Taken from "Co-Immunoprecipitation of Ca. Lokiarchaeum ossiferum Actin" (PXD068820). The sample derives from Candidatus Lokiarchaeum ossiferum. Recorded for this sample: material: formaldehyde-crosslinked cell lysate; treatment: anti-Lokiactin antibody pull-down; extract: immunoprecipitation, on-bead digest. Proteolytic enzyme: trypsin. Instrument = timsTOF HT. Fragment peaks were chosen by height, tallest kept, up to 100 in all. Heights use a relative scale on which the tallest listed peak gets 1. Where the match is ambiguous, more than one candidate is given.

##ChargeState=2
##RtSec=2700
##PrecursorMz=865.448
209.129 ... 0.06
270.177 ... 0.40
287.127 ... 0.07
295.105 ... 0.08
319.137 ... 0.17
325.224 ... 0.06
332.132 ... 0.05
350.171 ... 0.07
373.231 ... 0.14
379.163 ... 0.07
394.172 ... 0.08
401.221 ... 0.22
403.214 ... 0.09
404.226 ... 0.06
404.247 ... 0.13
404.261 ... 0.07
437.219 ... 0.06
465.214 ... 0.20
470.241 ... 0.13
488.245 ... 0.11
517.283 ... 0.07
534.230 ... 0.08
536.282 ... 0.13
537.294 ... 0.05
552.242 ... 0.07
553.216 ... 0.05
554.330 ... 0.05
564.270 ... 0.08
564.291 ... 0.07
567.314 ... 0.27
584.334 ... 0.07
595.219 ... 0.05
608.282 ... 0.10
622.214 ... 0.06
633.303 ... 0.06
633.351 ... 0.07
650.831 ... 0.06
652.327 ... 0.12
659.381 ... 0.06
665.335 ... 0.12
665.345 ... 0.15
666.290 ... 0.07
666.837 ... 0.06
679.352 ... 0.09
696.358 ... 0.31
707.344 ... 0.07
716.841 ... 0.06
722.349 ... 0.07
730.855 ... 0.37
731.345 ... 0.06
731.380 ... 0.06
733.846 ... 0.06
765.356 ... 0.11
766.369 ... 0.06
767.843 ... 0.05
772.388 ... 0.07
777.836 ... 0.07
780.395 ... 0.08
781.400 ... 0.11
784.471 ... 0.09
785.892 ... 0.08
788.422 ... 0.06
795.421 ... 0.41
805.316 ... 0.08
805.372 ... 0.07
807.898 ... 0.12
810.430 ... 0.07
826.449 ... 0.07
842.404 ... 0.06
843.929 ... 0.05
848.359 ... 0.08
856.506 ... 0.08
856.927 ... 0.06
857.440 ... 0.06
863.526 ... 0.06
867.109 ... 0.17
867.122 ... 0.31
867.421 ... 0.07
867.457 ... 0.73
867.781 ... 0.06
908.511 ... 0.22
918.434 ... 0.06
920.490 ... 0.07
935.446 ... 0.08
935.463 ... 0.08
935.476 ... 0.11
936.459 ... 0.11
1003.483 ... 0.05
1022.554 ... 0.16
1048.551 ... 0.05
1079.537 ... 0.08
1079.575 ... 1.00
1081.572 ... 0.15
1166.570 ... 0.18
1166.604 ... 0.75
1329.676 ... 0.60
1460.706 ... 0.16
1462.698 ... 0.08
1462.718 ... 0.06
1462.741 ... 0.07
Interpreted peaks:
1079.575 y10
1166.604 y11
1329.676 y12
795.421 y7
270.177 b3
730.855 y13²⁺
696.358 y6
567.314 y5
908.511 y8
401.221 b4
465.214 int(AVMY)
1460.706 y13
1022.554 y9
404.247 y4
665.335 y12²⁺
780.395 y14²⁺
935.463 b9
564.291 b5
722.349 y13-NH3²⁺
633.303 b6-H2O
856.927 p-NH3²⁺
918.434 b9-NH3
Plausible peptides:
1. VAVMYSGNIVEYGTVK | very strong, 99%
Modified residues: none; Monoisotopic mass: 1728.8757 Da; Share of listed intensity explained: 45%; From protein: Vitamin B12 import ATP-binding protein BtuD (NEF87_000726, A0ABY6HLQ3); Location: 285-300; Organism: Candidatus Lokiarchaeum; Neutral mass: 1728.881 Da